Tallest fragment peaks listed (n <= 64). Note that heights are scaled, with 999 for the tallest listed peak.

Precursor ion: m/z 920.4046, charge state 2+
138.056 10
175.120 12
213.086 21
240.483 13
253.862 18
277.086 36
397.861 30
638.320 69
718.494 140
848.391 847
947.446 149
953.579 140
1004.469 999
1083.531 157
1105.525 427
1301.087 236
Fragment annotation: y(1) +R (175.120); y(8) (848.391); y(9) +V (947.446); y(10) +G (1004.469); y(11) +T (1105.525); b(2)-18 (213.086); int(EM[Oxidation]) (277.086)
Interpretation: ETVEM[Oxidation]ETGVSGENSAQR
Confidence: highly likely
Elemental formula: C71H118N22O33S
Theoretical neutral mass: 1838.7952 Da
Precursor mass error: -0.3 ppm
Share of listed intensity explained: 75%
Cleavages seen: 5 of 16
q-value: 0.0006
Measured neutral mass: 1838.795 Da
Stretches of unproven order: E1-E6, S10-Q16

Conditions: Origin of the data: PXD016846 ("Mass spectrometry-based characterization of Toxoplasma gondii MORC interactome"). Organisms in this study: Toxoplasma gondii RH and Toxoplasma gondii PRU. The sample: genotype: HA-Flag-tagged MORC, ku80 knockout; material: parasite cell extract, affinity purified eluate gel band; treatment: anti-FLAG pull-down of MORC. The proteins underwent trypsin digestion.